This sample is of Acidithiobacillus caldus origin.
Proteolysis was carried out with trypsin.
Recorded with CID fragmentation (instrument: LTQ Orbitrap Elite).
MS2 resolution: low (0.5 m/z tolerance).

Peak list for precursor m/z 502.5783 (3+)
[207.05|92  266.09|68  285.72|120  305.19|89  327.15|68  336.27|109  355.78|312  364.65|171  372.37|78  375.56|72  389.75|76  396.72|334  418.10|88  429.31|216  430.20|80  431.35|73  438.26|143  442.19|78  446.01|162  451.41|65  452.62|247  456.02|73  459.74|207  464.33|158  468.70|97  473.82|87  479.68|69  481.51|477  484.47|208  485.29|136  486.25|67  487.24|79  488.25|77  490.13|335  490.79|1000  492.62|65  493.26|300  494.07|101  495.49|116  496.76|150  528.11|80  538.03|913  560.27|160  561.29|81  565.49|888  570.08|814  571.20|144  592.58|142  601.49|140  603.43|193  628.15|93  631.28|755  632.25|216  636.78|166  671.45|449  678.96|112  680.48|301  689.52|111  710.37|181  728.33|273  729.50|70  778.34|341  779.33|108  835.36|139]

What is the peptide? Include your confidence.
(-17.03)-QRYEAFGTAGHASK (secure)

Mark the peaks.
m/z 285.72: y6²⁺
m/z 305.19: y3
m/z 327.15: y7-H2O²⁺
m/z 336.27: y7²⁺
m/z 364.65: y8²⁺
m/z 389.75: b6²⁺
m/z 418.10: b7²⁺
m/z 438.26: y9²⁺
m/z 442.19: y4
m/z 468.70: b8²⁺
m/z 473.82: y10²⁺
m/z 496.76: prec-H2O³⁺
m/z 538.03: y11²⁺
m/z 560.27: b4
m/z 601.49: b11²⁺
m/z 631.28: b5
m/z 632.25: b5 M+1
m/z 636.78: b12²⁺
m/z 671.45: y7 or b13-H2O²⁺
m/z 680.48: b13²⁺
m/z 710.37: y8-H2O
m/z 728.33: y8
m/z 729.50: y8 M+1
m/z 778.34: b6
m/z 779.33: b6 M+1
m/z 835.36: b7

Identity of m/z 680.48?
m/z 680.48 corresponds to b13²⁺, i.e. the first 13 residues (QRYEAFGTAGHAS), charge 2+.